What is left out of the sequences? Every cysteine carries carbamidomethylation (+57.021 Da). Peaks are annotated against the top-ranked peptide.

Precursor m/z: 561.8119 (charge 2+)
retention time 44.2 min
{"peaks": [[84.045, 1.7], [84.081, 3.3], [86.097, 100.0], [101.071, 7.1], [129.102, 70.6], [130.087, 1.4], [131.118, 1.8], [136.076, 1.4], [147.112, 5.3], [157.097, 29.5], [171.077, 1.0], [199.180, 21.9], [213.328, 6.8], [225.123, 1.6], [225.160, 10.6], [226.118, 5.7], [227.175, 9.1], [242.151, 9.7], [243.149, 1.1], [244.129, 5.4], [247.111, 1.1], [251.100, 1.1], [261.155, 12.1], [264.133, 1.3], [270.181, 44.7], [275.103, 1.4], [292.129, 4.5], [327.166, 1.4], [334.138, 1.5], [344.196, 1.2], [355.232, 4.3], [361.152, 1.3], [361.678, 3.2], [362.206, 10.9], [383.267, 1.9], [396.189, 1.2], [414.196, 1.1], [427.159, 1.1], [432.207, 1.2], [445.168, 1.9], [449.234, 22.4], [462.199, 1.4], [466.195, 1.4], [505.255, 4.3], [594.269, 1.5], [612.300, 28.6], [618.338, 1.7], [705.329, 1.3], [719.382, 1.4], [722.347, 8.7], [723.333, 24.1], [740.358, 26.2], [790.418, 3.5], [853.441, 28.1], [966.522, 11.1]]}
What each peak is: [(147.112, "y(1) +K"), (261.155, "y(2) +N"), (362.206, "y(3) +T"), (449.234, "y(4) +S"), (612.300, "y(5) +Y"), (740.358, "y(6) +Q"), (853.441, "y(7) +L"), (966.522, "y(8) +L"), (157.097, "b(2) +GV"), (270.181, "b(3) +L"), (383.267, "b(4) +L"), (130.087, "y(1)-NH3"), (244.129, "y(2)-NH3"), (344.196, "y(3)-H2O"), (432.207, "y(4)-NH3"), (722.347, "y(6)-H2O"), (723.333, "y(6)-NH3"), (361.678, "y(6)-H2O++"), (129.102, "a(2)"), (199.180, "internal LL-CO"), (227.175, "internal LL"), (242.151, "internal LQ"), (264.133, "internal QY-CO"), (292.129, "internal QY"), (355.232, "internal LLQ"), (466.195, "internal YSTN"), (84.045, "Q-NH3 immonium"), (84.081, "K-NH3 immonium"), (86.097, "L/I immonium"), (101.071, "Q immonium"), (136.076, "Y immonium")]
Potential peptides:
#1 GVLLQYSTNK (0.99)
Elemental formula: C50H83N13O16; Precursor error: +1.0 ppm; Share of listed intensity explained: 90%; Cleavages seen: 8 of 9; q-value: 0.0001; Species: Dreissena polymorpha; Neutral mass: 1121.609 Da; Order not fixed by the main ion series: G1-V2

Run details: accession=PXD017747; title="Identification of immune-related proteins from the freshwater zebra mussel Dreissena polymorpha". The material is from Dreissena polymorpha. The peptides come from proteins digested with trypsin. The experiment used Q Exactive HF as its mass spectrometer.